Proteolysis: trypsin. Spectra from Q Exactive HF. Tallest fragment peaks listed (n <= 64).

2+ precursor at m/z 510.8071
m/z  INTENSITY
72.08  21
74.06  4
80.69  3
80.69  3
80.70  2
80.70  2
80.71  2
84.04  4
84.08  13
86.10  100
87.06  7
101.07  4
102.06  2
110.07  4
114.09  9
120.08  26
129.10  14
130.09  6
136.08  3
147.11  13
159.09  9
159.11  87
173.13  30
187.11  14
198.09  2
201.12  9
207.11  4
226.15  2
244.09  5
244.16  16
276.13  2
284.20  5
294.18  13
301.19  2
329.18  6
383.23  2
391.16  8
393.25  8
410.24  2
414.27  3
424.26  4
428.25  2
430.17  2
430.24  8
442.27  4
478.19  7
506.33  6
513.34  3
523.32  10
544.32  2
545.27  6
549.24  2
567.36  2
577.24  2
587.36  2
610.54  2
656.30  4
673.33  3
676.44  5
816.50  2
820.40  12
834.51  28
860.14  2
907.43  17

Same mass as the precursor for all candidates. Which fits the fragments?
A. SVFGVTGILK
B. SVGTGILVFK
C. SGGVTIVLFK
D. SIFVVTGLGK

SVGTGILVFK, option B. Per candidate, the matched b and y ions number 3 for A, 7 for B, 3 for C and 2 for D.

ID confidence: confident, 99%
Fragment assignments:
imm. V 72.08
imm. T 74.06
imm. K-NH3 84.08
imm. L/I 86.10
imm. F 120.08
y1-H2O 129.10
y1-NH3 130.09
y1 147.11
a2 159.11
b2 187.11
int. GIL 284.20
y2 294.18
int. GTGI 329.18
y3 393.25
y4 506.33
y6 676.44
y8-H2O 816.50
y8 834.51
Likely also present: ISFQDWPK (2+), giving b2 201.12, y2 244.16, y3 430.24, y4 545.27, y5 673.33, y6 820.40, y7 907.43